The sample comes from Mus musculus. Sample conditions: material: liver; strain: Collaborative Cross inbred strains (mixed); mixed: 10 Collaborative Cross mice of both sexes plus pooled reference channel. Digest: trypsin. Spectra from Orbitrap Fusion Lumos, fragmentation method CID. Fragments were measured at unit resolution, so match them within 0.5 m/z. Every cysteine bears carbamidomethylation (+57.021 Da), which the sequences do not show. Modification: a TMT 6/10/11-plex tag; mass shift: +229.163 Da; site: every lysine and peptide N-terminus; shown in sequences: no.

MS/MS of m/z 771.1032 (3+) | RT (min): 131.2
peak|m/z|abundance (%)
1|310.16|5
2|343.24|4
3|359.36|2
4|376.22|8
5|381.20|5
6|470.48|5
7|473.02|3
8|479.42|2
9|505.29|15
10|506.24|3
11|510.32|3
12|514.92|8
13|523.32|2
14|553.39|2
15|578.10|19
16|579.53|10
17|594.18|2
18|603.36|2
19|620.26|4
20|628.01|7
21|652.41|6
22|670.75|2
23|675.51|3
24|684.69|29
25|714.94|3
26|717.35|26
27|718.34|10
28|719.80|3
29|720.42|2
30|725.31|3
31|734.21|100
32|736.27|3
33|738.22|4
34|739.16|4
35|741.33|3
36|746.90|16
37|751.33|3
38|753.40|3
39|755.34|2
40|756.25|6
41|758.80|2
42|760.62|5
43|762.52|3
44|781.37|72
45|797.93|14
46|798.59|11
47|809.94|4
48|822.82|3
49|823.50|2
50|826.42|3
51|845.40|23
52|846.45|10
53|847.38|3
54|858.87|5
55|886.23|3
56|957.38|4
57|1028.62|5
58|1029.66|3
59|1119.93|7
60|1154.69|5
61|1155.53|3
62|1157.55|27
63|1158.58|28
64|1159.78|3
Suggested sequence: IPIVSSMAEPLVAGPDEK - firm
Modified residues: only the fixed ones | Formula: C98[13C]8H177N21[15N]2O31S | Theoretical neutral mass: 2310.2911 Da | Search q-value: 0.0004 | Neutral mass: 2310.288 Da
Interpreted peaks:
343.24  b1
376.22  y1
505.29  y2
506.24  y2 isotope
553.39  b3
578.10  y9^2
579.53  b9^2
620.26  y3
652.41  b4
684.69  b11^2
717.35  y4
718.34  y4 isotope
734.21  b12^2
797.93  b14^2
826.42  b6
845.40  y6
1028.62  b8
1029.66  b8 isotope
1154.69  y9
1155.53  y9 isotope
1157.55  b9